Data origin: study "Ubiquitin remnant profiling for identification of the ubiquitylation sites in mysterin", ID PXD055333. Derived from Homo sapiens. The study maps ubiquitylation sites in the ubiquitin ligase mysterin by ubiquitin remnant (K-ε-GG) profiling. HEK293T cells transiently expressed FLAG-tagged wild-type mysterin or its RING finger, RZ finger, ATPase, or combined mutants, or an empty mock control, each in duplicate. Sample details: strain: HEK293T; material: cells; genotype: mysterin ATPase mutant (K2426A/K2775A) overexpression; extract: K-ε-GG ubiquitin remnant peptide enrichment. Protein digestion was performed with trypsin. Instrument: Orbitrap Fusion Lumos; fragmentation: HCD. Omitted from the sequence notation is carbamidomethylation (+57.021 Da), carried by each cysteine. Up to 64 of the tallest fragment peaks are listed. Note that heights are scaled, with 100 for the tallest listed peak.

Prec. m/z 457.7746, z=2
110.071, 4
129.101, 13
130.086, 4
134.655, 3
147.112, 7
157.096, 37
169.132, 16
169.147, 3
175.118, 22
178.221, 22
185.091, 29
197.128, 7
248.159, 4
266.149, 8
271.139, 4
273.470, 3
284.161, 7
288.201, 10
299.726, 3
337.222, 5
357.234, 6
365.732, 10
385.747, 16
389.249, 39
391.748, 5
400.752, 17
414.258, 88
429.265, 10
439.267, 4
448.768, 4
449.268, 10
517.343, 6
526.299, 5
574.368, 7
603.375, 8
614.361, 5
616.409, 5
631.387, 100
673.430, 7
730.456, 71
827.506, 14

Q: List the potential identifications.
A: SPVK[GG]TIR
Estimated probability: 0.99

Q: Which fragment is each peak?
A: 157.096 = a2+ | 169.132 = int. PV-CO | 175.118 = y1+ | 185.091 = b2+ | 197.128 = int. PV | 266.149 = b3-H2O+ | 284.161 = b3+ | 288.201 = y2+ | 365.732 = y5++ | 389.249 = y3+ | 414.258 = y6++ | 439.267 = int. PVK[GG] | 448.768 = precursor-H2O++ | 449.268 = precursor-NH3++ | 526.299 = b4+ | 614.361 = y4-NH3+ | 631.387 = y4+ | 730.456 = y5+ | 827.506 = y6+

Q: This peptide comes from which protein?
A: Casein kinase II subunit beta (CSNK2B, P67870), residues 209 to 215.

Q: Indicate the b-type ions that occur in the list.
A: b2, b3 and b4.